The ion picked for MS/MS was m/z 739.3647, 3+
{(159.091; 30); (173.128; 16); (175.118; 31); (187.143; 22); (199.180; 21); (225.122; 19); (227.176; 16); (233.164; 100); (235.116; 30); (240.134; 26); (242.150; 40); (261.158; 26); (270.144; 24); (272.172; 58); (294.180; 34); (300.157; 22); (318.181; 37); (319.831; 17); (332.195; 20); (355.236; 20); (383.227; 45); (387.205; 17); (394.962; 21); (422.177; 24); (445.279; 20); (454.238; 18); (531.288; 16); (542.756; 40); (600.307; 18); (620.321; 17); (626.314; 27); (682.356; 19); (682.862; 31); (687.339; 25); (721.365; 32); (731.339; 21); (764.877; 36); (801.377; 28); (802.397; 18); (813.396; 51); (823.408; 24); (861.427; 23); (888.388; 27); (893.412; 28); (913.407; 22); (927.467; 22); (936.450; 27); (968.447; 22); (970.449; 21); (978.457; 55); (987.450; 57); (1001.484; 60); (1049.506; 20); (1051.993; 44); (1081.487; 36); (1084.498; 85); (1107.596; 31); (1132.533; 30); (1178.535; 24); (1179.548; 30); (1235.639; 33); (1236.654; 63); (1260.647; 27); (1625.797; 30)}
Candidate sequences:
1. IFGIC[+57.0215]PHMTEDNKDLIQGK (99%)
Modifications: carbamidomethylation on C5 | Chemical formula: C96H154N26O30S2 | Share of listed intensity explained: 26% | Cleavages seen: 9 of 18 | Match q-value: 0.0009 | Species: Homo sapiens | Order taken from the database: H7-M8, T9-L15, Q17-K19
Peak annotations: [(332.195, "y3"), (445.279, "y4"), (1260.647, "y11"), (764.877, "y13++"), (1625.797, "y14"), (813.396, "y14++"), (893.412, "y15++"), (978.457, "y17++"), (1051.993, "y18++"), (261.158, "b2"), (318.181, "b3"), (687.339, "y12-H2O++"), (233.164, "a2"), (355.236, "LIQ internal")]

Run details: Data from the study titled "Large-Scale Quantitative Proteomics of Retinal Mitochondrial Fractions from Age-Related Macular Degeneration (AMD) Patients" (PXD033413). In terms of species, the sample is from Homo sapiens. Experimental condition: material: retinal pigment epithelium, organelle-enriched fraction; clinical group: no AMD (Minnesota Grading System stage 1). The proteins had been digested by trypsin. The mass spectrometer used for acquisition was Orbitrap Fusion Lumos.